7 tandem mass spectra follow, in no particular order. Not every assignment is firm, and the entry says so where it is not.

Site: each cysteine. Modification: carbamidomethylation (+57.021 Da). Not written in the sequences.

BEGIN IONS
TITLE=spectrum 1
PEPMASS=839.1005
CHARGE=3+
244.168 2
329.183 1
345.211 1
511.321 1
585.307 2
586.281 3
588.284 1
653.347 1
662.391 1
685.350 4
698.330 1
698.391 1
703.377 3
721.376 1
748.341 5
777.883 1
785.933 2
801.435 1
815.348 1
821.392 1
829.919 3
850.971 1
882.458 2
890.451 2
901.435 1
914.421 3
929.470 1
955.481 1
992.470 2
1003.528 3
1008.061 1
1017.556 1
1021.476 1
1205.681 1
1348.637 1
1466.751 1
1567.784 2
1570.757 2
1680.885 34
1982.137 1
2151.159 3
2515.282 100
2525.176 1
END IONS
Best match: GCFHAEIVPVTTTVLNDKGDK[+86.0368]K
Confidence in the match: 0.15
Lower-ranked matches: GCFHAEIVPVTTTVLNDK[+86.0368]GDKK [0.10]; GCFHAEIVPVTTTVLNDKGDKK[+86.0368] [0.10]
Annotated peaks (first sequence): precursor = 2515.282, y19 = 2151.159, y12^2 = 703.377, b8 = 914.421, y8 = 1003.528, y7 = 890.451, b7 = 815.348, y14^2 = 801.435, y15^2 = 850.971, b13-H2O^2 = 698.330

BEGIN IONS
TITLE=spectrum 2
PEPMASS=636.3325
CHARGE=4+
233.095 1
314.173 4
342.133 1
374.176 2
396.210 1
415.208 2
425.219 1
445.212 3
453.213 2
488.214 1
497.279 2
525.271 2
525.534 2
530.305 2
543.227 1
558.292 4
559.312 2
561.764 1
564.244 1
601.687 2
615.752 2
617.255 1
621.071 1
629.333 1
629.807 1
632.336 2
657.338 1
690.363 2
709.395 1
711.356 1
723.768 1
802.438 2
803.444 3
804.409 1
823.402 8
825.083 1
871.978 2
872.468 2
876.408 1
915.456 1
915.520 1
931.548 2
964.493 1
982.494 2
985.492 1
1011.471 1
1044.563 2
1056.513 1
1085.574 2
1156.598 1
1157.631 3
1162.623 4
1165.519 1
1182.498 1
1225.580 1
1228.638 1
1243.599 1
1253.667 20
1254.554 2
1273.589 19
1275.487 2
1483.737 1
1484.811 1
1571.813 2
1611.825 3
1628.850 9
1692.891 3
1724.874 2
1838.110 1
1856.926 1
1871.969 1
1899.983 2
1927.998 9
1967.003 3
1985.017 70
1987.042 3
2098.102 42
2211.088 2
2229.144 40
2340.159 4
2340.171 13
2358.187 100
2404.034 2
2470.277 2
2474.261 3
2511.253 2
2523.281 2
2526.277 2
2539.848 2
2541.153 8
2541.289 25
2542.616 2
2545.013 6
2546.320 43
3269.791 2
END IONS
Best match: AIEMLGGELGSK[+72.0211]KPVHPNDHVNK
Confidence in the match: 0.45
Lower-ranked matches: AIEMLGGELGSKK[+72.0211]PVHPNDHVNK [0.45]
Annotated peaks (first sequence): y21 = 2358.187, y18 = 1985.017, y19 = 2098.102, y20 = 2229.144, y21-H2O = 2340.171, y14 = 1628.850, y17 = 1927.998, y7 = 823.402, b3 = 314.173, b5 = 558.292, y14-NH3 = 1611.825, y18-H2O = 1967.003, b4 = 445.212, y13 = 1571.813, y15-NH3 = 1724.874, int IEM = 374.176, a5 = 530.305, y4 = 497.279, y17^2 = 964.493, y10 = 1156.598, y12 = 1484.811

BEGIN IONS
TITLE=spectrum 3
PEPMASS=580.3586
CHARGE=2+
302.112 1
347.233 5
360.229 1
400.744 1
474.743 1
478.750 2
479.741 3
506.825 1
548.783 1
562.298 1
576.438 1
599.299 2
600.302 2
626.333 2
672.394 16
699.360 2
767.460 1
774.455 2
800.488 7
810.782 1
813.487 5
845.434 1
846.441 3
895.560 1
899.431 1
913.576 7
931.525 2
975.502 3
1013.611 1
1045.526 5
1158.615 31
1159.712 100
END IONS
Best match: FVIKPIDK[+72.0211]K
Confidence in the match: 0.70
Annotated peaks: precursor = 1159.712, y5 = 672.394, y6 = 800.488, y7 = 913.576, b7 = 813.487, y2 = 347.233, b3 = 360.229, y7-H2O = 895.560, y8^2 = 506.825, b8 = 1013.611, y6^2 = 400.744

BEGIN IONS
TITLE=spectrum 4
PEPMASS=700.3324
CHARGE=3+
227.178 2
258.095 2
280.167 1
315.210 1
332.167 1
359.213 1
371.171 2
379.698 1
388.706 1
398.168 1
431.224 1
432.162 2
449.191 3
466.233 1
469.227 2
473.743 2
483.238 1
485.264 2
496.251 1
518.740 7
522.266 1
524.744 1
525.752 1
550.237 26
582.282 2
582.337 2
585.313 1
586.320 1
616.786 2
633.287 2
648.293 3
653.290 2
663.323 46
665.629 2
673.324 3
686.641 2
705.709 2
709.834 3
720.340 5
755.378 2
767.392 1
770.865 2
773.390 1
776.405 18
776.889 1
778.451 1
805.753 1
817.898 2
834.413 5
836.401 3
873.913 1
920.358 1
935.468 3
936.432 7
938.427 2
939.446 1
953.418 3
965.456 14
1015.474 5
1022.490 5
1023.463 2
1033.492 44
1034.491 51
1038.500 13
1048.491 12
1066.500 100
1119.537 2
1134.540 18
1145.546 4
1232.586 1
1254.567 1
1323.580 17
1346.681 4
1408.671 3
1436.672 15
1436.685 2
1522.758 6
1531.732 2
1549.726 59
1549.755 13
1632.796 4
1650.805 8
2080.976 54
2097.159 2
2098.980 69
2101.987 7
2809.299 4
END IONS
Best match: LK[+72.0211]HGYYMTPCILTNCR
Confidence in the match: 0.90
Annotated peaks: b8 = 1066.500, precursor = 2098.980, y8 13C = 1034.491, y5 = 663.323, y8 = 1033.492, y4 = 550.237, y9 = 1134.540, y6 = 776.405, b10 = 1323.580, b11 = 1436.672, b7 = 965.456, b12 = 1549.755, a8 = 1038.500, b8-H2O = 1048.491, b13 = 1650.805, y7 = 936.432, b6 = 834.413, y8-H2O = 1015.474, b13-H2O = 1632.796, b9-H2O = 1145.546, b11-H2O^2 = 709.834, a11 = 1408.671, y3 = 449.191, b9^2 = 582.282, b12-H2O = 1531.732, y10^2 = 633.287, b10-H2O^2 = 653.290, y3-NH3 = 432.162, b14-H2O^2 = 873.913, b7^2 = 483.238, y6-H2O^2 = 379.698, y5^2 = 332.167, b8-H2O^2 = 524.744, y6^2 = 388.706

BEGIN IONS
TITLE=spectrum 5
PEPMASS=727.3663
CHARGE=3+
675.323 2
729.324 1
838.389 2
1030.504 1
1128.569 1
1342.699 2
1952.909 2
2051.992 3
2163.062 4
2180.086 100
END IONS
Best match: KVEYSHGEVVK[+86.0368]YDCKPR
Confidence in the match: 0.35
Annotated peaks: precursor = 2180.086, y16 = 2051.992, b11 = 1342.699, y5 = 675.323, y15 = 1952.909, y6 = 838.389, b10 = 1128.569

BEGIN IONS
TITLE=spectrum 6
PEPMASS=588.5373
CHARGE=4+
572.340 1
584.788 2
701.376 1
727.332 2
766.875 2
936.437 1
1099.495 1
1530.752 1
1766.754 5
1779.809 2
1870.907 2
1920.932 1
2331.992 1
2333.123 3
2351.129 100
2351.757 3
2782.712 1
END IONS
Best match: HELTPNEDEK[+86.0368]QDKEIFHR
Confidence in the match: 0.25
Lower-ranked matches: HELTPNEDEKQDK[+86.0368]EIFHR [0.15]
Annotated peaks (first sequence): precursor = 2351.129, b14 = 1779.809, y14 = 1870.907, y11 = 1530.752, y4 = 572.340, y5 = 701.376

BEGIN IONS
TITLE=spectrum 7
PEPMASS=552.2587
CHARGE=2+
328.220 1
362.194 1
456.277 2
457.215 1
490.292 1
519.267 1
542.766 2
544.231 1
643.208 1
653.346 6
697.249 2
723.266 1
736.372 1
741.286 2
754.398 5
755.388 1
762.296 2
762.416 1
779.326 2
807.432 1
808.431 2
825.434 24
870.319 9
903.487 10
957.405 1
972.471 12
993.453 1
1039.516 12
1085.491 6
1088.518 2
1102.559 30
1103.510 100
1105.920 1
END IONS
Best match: MM[+15.9949]ATYK[+86.0368]EK
Confidence in the match: 0.65
Lower-ranked matches: MM[+15.9949]ATYKEK[+86.0368] [0.05]
Annotated peaks (first sequence): precursor = 1103.510, y6 = 825.434, y7 = 972.471, y4 = 653.346, y5 = 754.398, y6-H2O = 807.432, y3 = 490.292, b7 = 957.405

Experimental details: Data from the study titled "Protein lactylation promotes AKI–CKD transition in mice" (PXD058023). The sample derives from Mus musculus. The sample was digested using trypsin. The instrument was timsTOF Pro. Note that fragments of known charge are reported as if singly charged.